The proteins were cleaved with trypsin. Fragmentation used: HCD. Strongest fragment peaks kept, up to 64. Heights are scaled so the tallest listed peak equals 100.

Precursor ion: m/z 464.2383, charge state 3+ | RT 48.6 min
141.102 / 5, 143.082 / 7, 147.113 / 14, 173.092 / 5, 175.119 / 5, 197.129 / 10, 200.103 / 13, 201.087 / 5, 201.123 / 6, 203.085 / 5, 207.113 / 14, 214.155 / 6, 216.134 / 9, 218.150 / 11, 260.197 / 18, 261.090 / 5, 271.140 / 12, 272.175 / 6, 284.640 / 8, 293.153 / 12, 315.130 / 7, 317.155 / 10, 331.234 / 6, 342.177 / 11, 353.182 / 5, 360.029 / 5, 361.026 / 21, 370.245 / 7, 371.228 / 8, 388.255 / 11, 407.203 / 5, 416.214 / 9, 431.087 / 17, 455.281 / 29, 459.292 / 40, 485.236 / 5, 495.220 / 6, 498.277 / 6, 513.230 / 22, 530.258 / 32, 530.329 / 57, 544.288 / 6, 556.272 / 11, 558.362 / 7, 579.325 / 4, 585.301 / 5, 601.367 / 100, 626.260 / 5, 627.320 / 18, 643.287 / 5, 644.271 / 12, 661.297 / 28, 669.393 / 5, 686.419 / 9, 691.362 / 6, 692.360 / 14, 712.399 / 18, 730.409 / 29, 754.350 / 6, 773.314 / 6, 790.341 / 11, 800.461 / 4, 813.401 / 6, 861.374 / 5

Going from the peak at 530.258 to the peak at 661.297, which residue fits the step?
Observed difference: 131.039. Matching residue: methionine (M). Residue mass: 131.040.

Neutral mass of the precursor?
(m/z − 1.00728) × 3 = 1389.693 Da.

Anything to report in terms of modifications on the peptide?
None.

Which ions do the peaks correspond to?
internal-AA: 143.082
y1: 147.113
internal-AE-CO: 173.092
internal-AQ: 200.103
internal-AE: 201.087
b2: 216.134
y2: 260.197
internal-ME: 261.090
internal-AAQ: 271.140
internal-AEN: 315.130
internal-AAAQ: 342.177
y3-H2O: 370.245
y3-NH3: 371.228
y3: 388.255
b4: 416.214
y4: 459.292
b5-NH3: 513.230
b5: 530.258
y5: 530.329
y6: 601.367
b6-H2O: 643.287
b6-NH3: 644.271
b6: 661.297
y7-H2O: 712.399
y7: 730.409
b7-NH3: 773.314
b7: 790.341
b8: 861.374

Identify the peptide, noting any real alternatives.
SKAENMEAAAQLK - 99%

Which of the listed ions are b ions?
b2, b4, b5, b6, b7 and b8.